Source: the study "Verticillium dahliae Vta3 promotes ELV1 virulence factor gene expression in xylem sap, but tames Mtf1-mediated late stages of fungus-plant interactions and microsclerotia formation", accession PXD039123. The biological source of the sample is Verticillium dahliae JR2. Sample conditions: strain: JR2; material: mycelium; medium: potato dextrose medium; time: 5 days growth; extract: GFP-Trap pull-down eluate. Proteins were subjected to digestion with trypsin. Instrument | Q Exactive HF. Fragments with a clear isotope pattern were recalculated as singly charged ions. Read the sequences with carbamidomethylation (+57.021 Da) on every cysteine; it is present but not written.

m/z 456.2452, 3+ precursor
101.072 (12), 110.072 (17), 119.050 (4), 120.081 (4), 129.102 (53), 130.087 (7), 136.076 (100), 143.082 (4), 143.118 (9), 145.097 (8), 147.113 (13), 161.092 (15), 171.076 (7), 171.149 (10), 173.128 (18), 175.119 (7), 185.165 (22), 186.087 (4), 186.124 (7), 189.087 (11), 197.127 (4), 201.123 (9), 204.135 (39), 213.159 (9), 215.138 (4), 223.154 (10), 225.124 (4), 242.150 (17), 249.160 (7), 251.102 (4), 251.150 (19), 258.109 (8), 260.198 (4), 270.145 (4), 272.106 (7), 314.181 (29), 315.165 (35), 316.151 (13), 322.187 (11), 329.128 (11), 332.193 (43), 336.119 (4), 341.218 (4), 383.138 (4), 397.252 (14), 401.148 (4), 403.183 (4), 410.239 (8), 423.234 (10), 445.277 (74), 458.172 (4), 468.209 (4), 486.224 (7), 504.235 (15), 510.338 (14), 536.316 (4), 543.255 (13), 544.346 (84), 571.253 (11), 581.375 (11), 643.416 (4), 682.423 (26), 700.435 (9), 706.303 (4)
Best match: TSSLDYGVVLQGK
Chance of being right: 0.99
PTMs: none; Chemical formula: C60H99N15O21; Calculated monoisotopic mass: 1365.7140 Da; Matched intensity: 71%; Backbone bonds with an ion: 9 of 12; Source protein: Cupin type-2 domain-containing protein (BJF96_g7745, A0A2J8BW10); Position in protein: 105-117; Measured neutral mass: 1365.714 Da; Residues whose order the peaks leave open: T1-S2, S3-D5
What each peak is: Y immonium at 136.076, y5 at 544.346, y4 at 445.277, y1-H2O at 129.102, y3 at 332.193, y2 at 204.135, y3-NH3 at 315.165, y3-H2O at 314.181, int(VL-CO) at 185.165, int(SL-CO) at 173.128, int(LQ) at 242.150, b5 at 504.235, a2 at 161.092, int(SLD) at 316.151, y1 at 147.113, Q immonium at 101.072, b2 at 189.087, int(VL) at 213.159, y7 at 700.435, int(SL) at 201.123, b3-H2O at 258.109, y2-H2O at 186.124, y1-NH3 at 130.087, b5-H2O at 486.224, b2-H2O at 171.076, int(QG) at 186.087, int(VLQ) at 341.218, b7-H2O at 706.303, int(DYG) at 336.119, y6 at 643.416, int(SSLD) at 403.183